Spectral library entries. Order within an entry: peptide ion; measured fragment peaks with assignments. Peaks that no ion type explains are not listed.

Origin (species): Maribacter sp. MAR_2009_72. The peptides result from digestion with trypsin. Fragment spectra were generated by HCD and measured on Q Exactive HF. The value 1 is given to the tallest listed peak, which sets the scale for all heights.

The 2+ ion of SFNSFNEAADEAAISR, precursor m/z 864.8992
120.081 (0.28) Imm-F
175.119 (0.19) y1
202.082 (0.17) internal NS
207.113 (0.53) a2
235.107 (0.27) b2
262.150 (0.31) y2
349.149 (0.21) b3
375.235 (0.15) y3
418.170 (0.17) b4-H2O
436.185 (0.18) b4
446.273 (0.19) y4
517.314 (0.21) y5
646.350 (0.36) y6
761.379 (0.37) y7
832.412 (0.73) y8
903.452 (1.00) y9
1014.487 (0.13) y10-H2O
1032.491 (0.42) y10
1129.521 (0.15) y11-NH3
1146.537 (0.86) y11
1293.614 (0.35) y12
1380.638 (0.38) y13
1494.699 (0.10) y14
ID confidence: 0.99

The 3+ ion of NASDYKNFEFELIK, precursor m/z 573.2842
120.081 (0.81) Imm-F
129.102 (1.00) y1-H2O
130.086 (0.33) y1-NH3
136.076 (0.63) Imm-Y
147.113 (0.49) y1
158.092 (0.83) a2
169.061 (0.13) b2-NH3
186.088 (0.37) b2
249.124 (0.11) internal FE-CO
260.196 (0.24) y2
277.119 (0.17) internal FE
292.166 (0.11) internal YK
373.282 (0.17) y3
390.202 (0.14) internal FEL
502.321 (0.14) y4
649.392 (0.38) y5
665.854 (0.12) y10++
666.350 (0.12) y10++ 13C
766.883 (0.12) y12++
778.435 (0.16) y6
925.503 (0.19) y7
1039.548 (0.37) y8
ID confidence: 0.99